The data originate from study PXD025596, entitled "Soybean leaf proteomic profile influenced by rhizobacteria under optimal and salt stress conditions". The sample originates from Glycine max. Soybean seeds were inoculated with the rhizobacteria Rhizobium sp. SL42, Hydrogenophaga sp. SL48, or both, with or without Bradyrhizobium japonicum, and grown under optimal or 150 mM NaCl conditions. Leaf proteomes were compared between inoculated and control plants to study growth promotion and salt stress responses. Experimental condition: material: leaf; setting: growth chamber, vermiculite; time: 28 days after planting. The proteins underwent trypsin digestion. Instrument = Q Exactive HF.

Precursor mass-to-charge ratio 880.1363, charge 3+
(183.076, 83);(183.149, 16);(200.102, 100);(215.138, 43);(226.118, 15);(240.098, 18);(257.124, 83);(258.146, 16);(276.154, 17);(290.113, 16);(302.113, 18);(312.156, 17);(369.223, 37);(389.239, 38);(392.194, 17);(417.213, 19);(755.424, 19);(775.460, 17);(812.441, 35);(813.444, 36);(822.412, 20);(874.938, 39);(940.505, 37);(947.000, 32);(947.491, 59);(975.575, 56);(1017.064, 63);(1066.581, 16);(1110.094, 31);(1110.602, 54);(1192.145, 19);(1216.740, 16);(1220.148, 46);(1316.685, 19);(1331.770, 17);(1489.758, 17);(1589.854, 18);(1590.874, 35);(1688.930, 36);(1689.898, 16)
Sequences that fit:
#1 AQGYSVGSSLVEEDKLSLATTLLEK 99%
Molecular formula: C115H192N28O42
Intensity explained: 59%
Backbone bonds with an ion: 13 of 24
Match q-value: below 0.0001
Observed mass: 2637.387 Da
Marked peaks: 183.08 is b2-NH3; 200.10 is b2; 215.14 is int TL; 240.10 is b3-NH3; 257.12 is b3; 258.15 is y2-H2O; 276.15 is y2; 389.24 is y3; 775.46 is y7; 975.58 is y9; 1017.06 is y19++; 1066.58 is y20++; 1110.09 is y21++; 1110.60 is y21++ 13C; 1216.74 is y11; 1220.15 is y23++; 1331.77 is y12; 1589.85 is y14; 1688.93 is y15